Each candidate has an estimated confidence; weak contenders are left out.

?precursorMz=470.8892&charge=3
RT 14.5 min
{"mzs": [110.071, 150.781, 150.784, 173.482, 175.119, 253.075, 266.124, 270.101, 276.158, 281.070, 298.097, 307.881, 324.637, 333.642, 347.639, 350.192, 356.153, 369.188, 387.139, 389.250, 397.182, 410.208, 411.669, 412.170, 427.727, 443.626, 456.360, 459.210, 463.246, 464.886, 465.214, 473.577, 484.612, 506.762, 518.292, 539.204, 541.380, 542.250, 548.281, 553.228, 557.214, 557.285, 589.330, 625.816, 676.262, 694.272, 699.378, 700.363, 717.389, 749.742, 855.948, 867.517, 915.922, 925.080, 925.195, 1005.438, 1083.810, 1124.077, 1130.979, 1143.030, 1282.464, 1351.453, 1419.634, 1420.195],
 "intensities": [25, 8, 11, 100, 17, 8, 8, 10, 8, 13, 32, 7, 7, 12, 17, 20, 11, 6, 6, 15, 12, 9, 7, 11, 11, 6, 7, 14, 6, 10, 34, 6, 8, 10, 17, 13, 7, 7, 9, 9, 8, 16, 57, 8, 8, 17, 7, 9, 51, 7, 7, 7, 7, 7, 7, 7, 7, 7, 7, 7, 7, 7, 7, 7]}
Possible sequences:
1. C(+57.02)HTSAHQAETLR: almost certain
Modifications: carbamidomethylation on C1; Explained intensity: 55%; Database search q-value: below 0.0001; Protein: phenylalanine--tRNA ligase (CHLRE_02g079600v5, A0A2K3E0H7); Location: 165-176; Observed mass: 1409.646 Da; Order not fixed by the main ion series: T10-L11
Fragment annotation:
110.071 → imm H
175.119 → y1
266.124 → internal-HQ
270.101 → a2
298.097 → b2
347.639 → b6^2
350.192 → y6-18^2
389.250 → y3
397.182 → internal-HTSA
411.669 → b7^2
427.727 → y7^2
463.246 → y8^2
464.886 → prec-18^3
465.214 → prec-17^3
506.762 → y9^2
518.292 → y4
539.204 → b5-18
548.281 → y10-18^2
553.228 → b10-18^2
557.214 → b5
557.285 → y10^2
589.330 → y5
625.816 → y11^2
676.262 → b6-18
694.272 → b6
699.378 → y6-18
700.363 → y6-17
717.389 → y6

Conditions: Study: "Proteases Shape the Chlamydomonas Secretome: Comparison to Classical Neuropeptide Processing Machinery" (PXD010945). The origin of the sample is Chlamydomonas reinhardtii. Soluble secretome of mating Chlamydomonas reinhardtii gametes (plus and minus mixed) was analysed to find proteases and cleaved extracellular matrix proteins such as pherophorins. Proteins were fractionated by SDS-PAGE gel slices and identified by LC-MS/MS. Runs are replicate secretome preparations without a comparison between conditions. Sample details: material: soluble secretome of mating gametes; extract: SDS-PAGE gel slice, tryptic digest. Cleavage enzyme: trypsin. Spectra were acquired by HCD fragmentation; the instrument was Orbitrap Fusion.